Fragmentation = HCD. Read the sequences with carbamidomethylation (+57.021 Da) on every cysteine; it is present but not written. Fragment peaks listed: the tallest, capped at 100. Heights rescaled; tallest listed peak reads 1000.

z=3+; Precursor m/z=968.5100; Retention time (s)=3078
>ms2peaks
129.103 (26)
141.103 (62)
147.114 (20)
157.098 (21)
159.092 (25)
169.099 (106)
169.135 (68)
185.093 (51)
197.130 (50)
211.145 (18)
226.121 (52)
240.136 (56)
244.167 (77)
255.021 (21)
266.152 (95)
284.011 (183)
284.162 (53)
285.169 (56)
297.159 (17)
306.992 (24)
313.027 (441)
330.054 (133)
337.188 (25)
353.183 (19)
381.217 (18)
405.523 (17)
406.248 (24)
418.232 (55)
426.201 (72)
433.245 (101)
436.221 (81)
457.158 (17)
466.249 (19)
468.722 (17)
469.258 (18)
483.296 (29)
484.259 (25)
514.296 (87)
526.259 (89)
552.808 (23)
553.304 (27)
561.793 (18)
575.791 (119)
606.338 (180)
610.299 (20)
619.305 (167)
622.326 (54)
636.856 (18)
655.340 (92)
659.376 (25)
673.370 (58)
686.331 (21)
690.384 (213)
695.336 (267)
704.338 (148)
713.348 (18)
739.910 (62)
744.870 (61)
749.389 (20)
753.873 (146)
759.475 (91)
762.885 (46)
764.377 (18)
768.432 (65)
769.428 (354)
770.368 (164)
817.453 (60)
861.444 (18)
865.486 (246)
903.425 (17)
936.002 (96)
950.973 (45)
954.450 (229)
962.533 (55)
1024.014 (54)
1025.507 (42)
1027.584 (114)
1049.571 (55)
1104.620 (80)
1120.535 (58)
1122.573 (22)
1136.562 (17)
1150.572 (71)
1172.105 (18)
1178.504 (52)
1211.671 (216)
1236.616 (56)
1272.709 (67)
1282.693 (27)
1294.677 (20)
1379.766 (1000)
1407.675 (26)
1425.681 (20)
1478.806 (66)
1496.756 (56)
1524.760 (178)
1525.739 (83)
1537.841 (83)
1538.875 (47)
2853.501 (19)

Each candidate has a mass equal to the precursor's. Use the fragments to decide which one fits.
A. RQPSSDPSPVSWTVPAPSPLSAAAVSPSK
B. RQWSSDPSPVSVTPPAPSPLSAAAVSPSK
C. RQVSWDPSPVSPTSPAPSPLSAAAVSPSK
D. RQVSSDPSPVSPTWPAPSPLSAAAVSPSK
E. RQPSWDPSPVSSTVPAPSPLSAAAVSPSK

It's E: RQPSWDPSPVSSTVPAPSPLSAAAVSPSK. b and y ions matched in the spectrum: 20 for A, 14 for B, 14 for C, 17 for D and 25 for E.

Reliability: confident
Annotated peaks: y1 = 147.114, y4 = 418.232, y7 = 659.376, y9 = 817.453, y11 = 1027.584, y11 2+ = 514.296, y13 = 1211.671, y13 2+ = 606.338, y14 = 1282.693, y15 = 1379.766, y15 2+ = 690.384, y16 2+ = 739.910, b2 = 285.169, b4 = 469.258, b5 = 655.340, b6 = 770.368, b8 = 954.450, b9 2+ = 526.259, b10 = 1150.572, b10 2+ = 575.791, b11 2+ = 619.305, b13 = 1425.681, b13 2+ = 713.348, b14 = 1524.760, b14 2+ = 762.885, y1-H2O = 129.103, y3-H2O 2+ = 157.098, b8-H2O 2+ = 468.722, b11-H2O 2+ = 610.299, b13-H2O = 1407.675, b13-H2O 2+ = 704.338, b14-H2O 2+ = 753.873, a10 = 1122.573, a14 = 1496.756, int. PA-CO = 141.103, int. PA = 169.099, int. PV-CO = 169.135, int. PS = 185.093, int. PV = 197.130, int. PL = 211.145, int. QP = 226.121, int. PAP = 266.152, int. SPV = 284.162, int. PAPS = 353.183, int. PSPV = 381.217, int. PSPLSA = 553.304, imm W = 159.092